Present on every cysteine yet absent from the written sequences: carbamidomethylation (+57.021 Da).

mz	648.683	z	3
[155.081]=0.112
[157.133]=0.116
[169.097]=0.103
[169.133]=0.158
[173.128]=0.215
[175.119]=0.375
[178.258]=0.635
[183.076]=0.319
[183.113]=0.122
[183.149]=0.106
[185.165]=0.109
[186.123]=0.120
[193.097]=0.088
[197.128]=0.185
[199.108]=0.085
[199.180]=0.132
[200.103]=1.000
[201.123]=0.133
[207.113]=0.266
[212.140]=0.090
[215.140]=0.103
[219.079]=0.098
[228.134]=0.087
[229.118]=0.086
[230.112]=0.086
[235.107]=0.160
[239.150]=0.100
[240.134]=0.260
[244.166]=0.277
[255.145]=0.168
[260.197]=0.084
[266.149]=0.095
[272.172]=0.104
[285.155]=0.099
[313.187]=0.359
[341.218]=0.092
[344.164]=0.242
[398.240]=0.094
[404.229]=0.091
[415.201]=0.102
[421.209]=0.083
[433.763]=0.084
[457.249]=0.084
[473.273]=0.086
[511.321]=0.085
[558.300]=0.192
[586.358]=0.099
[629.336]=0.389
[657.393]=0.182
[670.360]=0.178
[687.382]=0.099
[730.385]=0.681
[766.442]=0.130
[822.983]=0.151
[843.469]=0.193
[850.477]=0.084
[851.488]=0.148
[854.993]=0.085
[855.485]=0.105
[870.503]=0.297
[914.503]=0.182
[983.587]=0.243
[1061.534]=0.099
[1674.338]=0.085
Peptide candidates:
1) QKFPSVPVM[+15.9949]ALTATANPR (very strong, 99%)
Mods: oxidation on M9
Calculated monoisotopic mass: 1943.0299 Da
Matched intensity: 31%
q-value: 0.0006
Protein match: RecQ-like DNA helicase BLM (BLM, P54132)
Location: 819-836
Protein's organism: Homo sapiens
Measured neutral mass: 1943.027 Da
Residues whose order the peaks leave open: Q1-F3, P4-V6, P7-V8, A15-N16
Labelled peaks: 175.12 -> y1, 272.17 -> y2, 457.25 -> y4, 558.30 -> y5, 629.34 -> y6, 730.39 -> y7, 843.47 -> y8, 914.50 -> y9, 1061.53 -> y10, 404.23 -> b3, 687.38 -> b6, 255.15 -> y2-17, 239.15 -> b2-18, 240.13 -> b2-17, 670.36 -> b6-17, 344.16 -> int PVM[+15.9949], 415.20 -> int PVM[+15.9949]A

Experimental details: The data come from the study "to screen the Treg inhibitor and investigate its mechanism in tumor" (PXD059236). This one is from Homo sapiens. Proteins were subjected to digestion with trypsin. Spectra from Orbitrap Fusion Lumos, fragmentation method HCD.